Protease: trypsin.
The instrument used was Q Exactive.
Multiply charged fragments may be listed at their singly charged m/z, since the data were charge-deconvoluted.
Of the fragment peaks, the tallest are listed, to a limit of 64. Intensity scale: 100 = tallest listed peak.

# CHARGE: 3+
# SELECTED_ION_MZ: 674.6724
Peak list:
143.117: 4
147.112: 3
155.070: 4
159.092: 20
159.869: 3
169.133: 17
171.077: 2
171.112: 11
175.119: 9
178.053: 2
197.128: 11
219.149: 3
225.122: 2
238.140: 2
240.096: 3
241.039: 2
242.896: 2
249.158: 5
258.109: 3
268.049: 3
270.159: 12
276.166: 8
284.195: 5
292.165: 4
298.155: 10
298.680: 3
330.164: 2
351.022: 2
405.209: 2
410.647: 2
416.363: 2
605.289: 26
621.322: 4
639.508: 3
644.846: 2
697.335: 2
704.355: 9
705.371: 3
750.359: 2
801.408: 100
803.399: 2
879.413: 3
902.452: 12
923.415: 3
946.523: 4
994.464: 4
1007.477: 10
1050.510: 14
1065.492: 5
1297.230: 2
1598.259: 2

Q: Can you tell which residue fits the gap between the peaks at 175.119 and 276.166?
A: With a residue mass of 101.048, threonine (T) matches the gap of 101.047.

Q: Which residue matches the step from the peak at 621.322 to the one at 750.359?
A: The gap comes to 129.037. The residue that fits is glutamate (E), residue mass 129.043.

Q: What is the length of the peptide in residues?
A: The peptide is 17 residues long.

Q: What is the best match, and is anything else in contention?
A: YKSELEEQLTPVAEETR - 99%

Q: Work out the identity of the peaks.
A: 175.12 -> y1; 276.17 -> y2; 405.21 -> y3; 605.29 -> y5; 704.36 -> y6; 801.41 -> y7; 902.45 -> y8; 292.17 -> b2; 621.32 -> b5; 750.36 -> b6; 879.41 -> b7; 143.12 -> int VA-28; 169.13 -> int PV-28; 171.11 -> int VA; 197.13 -> int PV; 240.10 -> int EQ-18; 258.11 -> int EQ; 330.16 -> int SEL

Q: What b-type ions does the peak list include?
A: b2, b5, b6 and b7.

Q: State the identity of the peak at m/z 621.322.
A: The m/z 621.322 peak is b5, meaning the first 5 residues (YKSEL), charge 1+.

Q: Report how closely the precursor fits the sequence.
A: The theoretical value, m/z 674.6724, yields a relative error of 0.0 ppm.

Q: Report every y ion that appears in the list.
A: y1, y2, y3, y5, y6, y7 and y8.